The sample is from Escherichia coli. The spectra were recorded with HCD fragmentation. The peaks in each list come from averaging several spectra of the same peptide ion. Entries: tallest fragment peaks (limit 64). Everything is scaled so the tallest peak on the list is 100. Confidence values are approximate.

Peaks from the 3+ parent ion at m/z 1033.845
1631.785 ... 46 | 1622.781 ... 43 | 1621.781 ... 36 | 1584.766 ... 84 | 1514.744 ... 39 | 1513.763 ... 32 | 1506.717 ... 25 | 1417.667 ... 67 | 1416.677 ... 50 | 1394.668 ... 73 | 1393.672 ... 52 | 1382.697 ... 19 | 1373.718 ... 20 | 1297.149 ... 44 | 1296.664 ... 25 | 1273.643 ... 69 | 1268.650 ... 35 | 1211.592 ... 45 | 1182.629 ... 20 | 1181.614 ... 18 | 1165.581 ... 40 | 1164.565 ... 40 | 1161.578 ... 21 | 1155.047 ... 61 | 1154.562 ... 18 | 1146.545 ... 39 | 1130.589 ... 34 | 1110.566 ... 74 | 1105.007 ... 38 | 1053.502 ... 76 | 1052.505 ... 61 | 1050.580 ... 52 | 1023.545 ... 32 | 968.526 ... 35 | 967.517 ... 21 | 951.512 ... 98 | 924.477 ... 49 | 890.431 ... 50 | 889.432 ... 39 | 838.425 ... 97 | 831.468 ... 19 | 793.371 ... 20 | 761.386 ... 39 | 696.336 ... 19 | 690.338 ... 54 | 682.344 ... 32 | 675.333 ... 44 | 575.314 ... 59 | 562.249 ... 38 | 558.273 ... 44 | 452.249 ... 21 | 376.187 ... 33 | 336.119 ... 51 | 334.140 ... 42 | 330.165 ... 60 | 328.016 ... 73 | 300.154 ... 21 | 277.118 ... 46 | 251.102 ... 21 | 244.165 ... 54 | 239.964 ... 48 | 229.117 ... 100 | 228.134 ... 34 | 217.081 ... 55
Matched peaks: y4 = 452.249, y6 +TE = 682.344, y8 +GV = 838.425, y9 +I = 951.512, y10 +V = 1050.580, y11 +M = 1181.614, y12 +S = 1268.650, y13 +N = 1382.697, b3 +DGY = 336.119, b28-H2O++ = 1417.667, internal VTE = 330.165, internal EGF = 334.140, y11 13C = 1182.629
Top candidate: DGYADGWAQAGTARALLNSMVIGVTEGFTK (fairly high, 90%)
Mods: none
Elemental formula: C136H211N37O44S
Calculated mass: 3098.5131 Da
Bonds covered: 9 of 29